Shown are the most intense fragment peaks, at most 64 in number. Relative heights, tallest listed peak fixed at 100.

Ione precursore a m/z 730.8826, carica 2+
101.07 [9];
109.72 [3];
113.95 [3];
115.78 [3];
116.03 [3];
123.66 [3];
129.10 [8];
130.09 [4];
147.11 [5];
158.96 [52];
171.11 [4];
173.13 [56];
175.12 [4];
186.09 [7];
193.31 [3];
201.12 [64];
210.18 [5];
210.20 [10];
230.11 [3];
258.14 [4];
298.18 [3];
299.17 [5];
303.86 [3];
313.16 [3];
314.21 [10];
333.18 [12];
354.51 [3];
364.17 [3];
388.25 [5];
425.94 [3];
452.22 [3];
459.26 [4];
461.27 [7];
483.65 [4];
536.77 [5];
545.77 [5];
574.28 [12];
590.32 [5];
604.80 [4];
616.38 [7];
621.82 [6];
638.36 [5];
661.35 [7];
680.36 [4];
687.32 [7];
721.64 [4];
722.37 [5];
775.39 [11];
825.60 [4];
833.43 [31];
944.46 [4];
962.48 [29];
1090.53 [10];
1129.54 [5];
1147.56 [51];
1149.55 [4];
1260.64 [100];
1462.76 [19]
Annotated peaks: 147.11 y1 +K, 333.18 y3 +GE, 461.27 y4 +K, 590.32 y5 +E, 661.35 y6 +A, 833.43 y8 +TA, 962.48 y9 +E, 1090.53 y10 +Q, 545.77 y10^2, 1147.56 y11 +G, 574.28 y11^2, 1260.64 y12 +L, 680.36 y13^2 +V, 201.12 b2 +TV, 314.21 b3 +L, 129.10 y1-18, 130.09 y1-17, 258.14 y2-18, 944.46 y9-18, 536.77 y10-18^2, 1129.54 y11-18, 621.82 y12-18^2, 173.13 a2, 722.37 precursor-17^2, 171.11 int LG, 186.09 int GQ, 299.17 int LGQ, 101.07 immonium Q
What it could be:
1. TVLGQETAAEKGEK (0.99)
Mods: none
Error: -0.8 ppm
Matched intensity: 71%
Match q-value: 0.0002
Source protein: Uncharacterized protein (NVIE_018270, A0A060HSE2)
Protein positions: 114-127
Neutral mass: 1459.751 Da

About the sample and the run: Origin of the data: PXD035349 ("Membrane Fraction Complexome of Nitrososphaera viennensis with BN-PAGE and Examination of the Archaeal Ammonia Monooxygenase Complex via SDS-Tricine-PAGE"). Organism(s): Nitrososphaera viennensis EN76. Sample details: strain: EN76; material: membrane fraction; medium: freshwater medium with ammonium chloride and pyruvate; setting: continuous bioreactor culture; extract: n-dodecyl-beta-D-maltoside solubilised membrane proteins, gel bands. The peptides result from digestion with trypsin. Acquisition was done on Q Exactive HF. Charge deconvolution was applied to those fragments whose charge was readable.